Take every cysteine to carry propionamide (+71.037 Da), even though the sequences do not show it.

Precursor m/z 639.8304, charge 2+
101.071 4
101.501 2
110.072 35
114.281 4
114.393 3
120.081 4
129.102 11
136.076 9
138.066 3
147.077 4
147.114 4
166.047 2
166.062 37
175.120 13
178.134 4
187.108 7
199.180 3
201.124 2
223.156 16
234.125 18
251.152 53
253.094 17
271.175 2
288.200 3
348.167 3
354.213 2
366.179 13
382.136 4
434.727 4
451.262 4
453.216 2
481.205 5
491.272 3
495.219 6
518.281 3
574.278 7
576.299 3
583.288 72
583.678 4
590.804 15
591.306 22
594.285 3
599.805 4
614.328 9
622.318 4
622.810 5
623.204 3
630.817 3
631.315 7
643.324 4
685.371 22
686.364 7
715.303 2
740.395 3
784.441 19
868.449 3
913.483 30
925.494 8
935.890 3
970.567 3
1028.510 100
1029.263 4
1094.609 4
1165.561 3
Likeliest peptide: IHDEVAYYIR 0.75; alternatively LHDEVAYYIR 0.25
Precursor neutral mass: 1277.646 Da
Explained peaks (first sequence):
1028.510,y8
583.288,y9(2+)
251.152,b2
110.072,H immonium
913.483,y7
685.371,y5
784.441,y6
253.094,int. HD
223.156,a2
175.120,y1
366.179,b3
136.076,Y immonium
614.328,y4
631.315,precursor-NH3(2+)
574.278,y9-H2O(2+)
495.219,b4
481.205,int. HDEV
382.136,int. HDE
451.262,y3
594.285,b5
1165.561,y9
288.200,y2
348.167,b3-H2O
630.817,precursor-H2O(2+)
271.175,y2-NH3

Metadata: Origin (species): Desulfofundulus sp. TPOSR. Sample conditions: strain: TPOSR (DSM 110707); genome: GCF_011393055.1; material: cells; treatment: lactate (20 mM) as electron donor; time: mid-exponential phase. Proteins were proteolysed with trypsin. Which instrument and fragmentation? Orbitrap Exploris 480 and HCD.